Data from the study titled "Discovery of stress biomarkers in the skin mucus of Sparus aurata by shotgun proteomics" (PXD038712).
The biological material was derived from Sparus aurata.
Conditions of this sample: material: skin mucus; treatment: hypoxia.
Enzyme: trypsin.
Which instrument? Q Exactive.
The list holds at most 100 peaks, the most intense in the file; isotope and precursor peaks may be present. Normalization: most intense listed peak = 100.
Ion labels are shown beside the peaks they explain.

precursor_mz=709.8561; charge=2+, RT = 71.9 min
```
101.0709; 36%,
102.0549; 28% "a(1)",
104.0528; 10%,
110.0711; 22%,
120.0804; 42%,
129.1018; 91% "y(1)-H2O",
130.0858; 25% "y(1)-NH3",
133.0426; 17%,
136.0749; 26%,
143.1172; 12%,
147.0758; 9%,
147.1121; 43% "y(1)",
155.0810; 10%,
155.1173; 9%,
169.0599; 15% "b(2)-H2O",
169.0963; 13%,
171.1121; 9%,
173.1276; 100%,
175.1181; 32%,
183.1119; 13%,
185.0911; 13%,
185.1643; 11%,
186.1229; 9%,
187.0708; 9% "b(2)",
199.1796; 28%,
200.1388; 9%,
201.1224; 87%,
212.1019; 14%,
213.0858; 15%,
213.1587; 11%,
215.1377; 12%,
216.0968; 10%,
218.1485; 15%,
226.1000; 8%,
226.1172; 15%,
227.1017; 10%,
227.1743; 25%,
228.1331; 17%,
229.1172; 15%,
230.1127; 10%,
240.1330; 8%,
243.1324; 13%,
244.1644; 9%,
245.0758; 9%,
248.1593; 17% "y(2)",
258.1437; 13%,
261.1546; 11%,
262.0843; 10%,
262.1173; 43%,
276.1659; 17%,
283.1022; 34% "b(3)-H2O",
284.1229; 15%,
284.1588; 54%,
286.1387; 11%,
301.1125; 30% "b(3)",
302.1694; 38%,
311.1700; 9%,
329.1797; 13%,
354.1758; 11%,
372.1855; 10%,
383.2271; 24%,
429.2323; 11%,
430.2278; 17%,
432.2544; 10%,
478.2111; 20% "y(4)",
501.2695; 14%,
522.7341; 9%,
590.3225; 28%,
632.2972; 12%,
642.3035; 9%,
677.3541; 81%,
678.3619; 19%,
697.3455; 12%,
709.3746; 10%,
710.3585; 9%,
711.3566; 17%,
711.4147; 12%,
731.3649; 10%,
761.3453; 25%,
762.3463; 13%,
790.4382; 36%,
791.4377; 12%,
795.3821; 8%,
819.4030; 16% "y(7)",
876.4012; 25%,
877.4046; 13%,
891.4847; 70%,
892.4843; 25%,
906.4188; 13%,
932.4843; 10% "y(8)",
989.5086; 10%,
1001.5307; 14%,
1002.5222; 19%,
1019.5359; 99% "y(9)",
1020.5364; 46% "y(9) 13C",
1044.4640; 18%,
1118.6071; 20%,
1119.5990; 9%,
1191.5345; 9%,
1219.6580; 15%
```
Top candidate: EGNVSIEVIDDTK (secure, 99%)
Modifications: none
Formula: C59H99N15O25
Calculated monoisotopic mass: 1417.6937 Da
Bond coverage: 8 of 12
Protein: Pseudouridylate synthase 7 homolog (PUS7, A0A671YT09)
Protein's organism: Sparus aurata
Measured neutral mass: 1417.698 Da
Order not fixed by the main ion series: E1-G2, E7-I9
Likely co-fragmented peptide: SITVQTISGTGSLR [z=2] - y(1) 175.12, b(2) 201.12, b(3) 302.17, y(4) 432.25, y(6) 590.32, y(7) 677.35, y(8) 790.44, y(9) 891.48, y(11) 1118.61, y(12) 1219.66